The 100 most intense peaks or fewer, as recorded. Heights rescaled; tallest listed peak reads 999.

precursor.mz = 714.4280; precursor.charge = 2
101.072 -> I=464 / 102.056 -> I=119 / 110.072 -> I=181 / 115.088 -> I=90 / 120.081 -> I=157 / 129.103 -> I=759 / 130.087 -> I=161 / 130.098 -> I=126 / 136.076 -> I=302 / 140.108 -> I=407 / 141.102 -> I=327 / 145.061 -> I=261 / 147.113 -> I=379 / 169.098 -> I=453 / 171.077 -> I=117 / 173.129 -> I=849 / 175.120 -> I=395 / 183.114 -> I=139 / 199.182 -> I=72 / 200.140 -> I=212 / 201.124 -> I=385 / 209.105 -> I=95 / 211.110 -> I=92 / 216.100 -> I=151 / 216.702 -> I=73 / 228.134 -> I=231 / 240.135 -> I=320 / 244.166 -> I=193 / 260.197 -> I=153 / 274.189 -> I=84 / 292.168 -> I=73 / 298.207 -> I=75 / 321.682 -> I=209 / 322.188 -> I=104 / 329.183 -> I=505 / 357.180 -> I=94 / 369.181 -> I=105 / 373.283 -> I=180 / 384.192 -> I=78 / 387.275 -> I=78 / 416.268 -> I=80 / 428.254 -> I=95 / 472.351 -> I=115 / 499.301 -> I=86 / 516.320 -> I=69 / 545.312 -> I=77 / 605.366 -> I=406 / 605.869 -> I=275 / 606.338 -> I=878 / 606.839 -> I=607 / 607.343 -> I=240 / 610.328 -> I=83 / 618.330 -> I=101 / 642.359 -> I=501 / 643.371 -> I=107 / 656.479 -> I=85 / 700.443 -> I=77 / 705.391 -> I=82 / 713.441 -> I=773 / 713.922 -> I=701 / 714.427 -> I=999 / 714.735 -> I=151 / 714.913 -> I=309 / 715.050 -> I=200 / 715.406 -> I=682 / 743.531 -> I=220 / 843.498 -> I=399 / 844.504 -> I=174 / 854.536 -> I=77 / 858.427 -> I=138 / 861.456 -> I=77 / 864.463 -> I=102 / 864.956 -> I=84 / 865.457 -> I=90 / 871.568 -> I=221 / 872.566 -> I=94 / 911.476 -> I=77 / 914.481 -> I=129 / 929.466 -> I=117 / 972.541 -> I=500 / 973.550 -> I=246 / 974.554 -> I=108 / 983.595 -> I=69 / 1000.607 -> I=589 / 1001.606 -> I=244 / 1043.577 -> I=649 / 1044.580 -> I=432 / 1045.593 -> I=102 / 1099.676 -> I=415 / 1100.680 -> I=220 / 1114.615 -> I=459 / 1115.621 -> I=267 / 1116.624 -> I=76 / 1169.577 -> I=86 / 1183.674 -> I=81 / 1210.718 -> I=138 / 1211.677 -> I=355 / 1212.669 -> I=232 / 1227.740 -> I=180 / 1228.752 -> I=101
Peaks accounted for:
ion	m/z
y1	147.113
y2	260.197
y3	373.283
y4	472.351
y5	656.479
y7	871.568
y8	1000.607
y9	1099.676
y10	1227.740
b2	201.124
b3	329.183
b4	428.254
y1-H2O	129.103
y1-NH3	130.087
y7-NH3	854.536
y10-NH3	1210.718
y10-H2O(2+)	605.366
b2-H2O	183.114
a2	173.129
prec(2+)	714.427
int. QVE	357.180
immonium Q	101.072
immonium E	102.056
y10-H2O(2+) M+1	605.869
y7 M+1	872.566
y8 M+1	1001.606
y9 M+1	1100.680
y10 M+1	1228.752
Proposed peptide: TVQVEQSK[Propionyl]VLIK
Chance of being right: 90%
Formula: C64H114N16O20
Calculated monoisotopic mass: 1426.8395 Da
Precursor mass error: +1.3 ppm
Species: Homo sapiens
Observed mass: 1426.841 Da

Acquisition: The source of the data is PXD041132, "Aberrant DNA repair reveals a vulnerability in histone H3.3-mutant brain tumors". The sample material stems from Homo sapiens. Recorded for this sample: strain: U2OS; material: cells (histone gel bands from total extract). Digested with trypsin. The instrument was Q Exactive HF, and the fragmentation method was HCD.